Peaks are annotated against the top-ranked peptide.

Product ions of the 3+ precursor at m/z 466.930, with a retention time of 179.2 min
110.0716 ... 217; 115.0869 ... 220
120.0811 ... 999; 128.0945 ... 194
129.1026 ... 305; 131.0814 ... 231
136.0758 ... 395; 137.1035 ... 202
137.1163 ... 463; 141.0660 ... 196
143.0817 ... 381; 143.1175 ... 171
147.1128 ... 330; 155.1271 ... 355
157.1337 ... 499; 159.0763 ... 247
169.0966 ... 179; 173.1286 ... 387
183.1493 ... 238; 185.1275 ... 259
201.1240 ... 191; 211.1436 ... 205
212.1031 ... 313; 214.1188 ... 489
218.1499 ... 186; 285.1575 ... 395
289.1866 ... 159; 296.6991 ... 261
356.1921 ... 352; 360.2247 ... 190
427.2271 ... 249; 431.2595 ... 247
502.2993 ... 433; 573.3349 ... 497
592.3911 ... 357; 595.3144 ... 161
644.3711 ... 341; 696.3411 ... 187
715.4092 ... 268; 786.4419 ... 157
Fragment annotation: 147.1128 [y1]; 218.1499 [y2]; 289.1866 [y3]; 360.2247 [y4]; 431.2595 [y5]; 502.2993 [y6]; 573.3349 [y7]; 644.3711 [y8]; 715.4092 [y9]; 786.4419 [y10]; 129.1026 [y1-H2O]; 201.1240 [y2-NH3]; 595.3144 [b7-H2O]; 214.1188 [int. AAA]; 285.1575 [int. AAAA]
Proposed peptides:
* PGTKGTAAAAAAAAAAK	firm, 99%
Molecular formula: C59H103N19O20; Theoretical neutral mass: 1397.7627 Da; Cleavages seen: 10 of 16; Source protein: Large ribosomal subunit protein eL14 (RPL14, P50914); Species: Homo sapiens; Observed mass: 1397.768 Da

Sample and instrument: Species of origin: Homo sapiens. Sample details: material: formalin-fixed paraffin-embedded tumor tissue; clinical group: diffuse large B-cell lymphoma; mixed: patient tumor and super-SILAC cell line standard; extract: tryptic peptides, strong anion exchange fractionation. The method of fragmentation was HCD.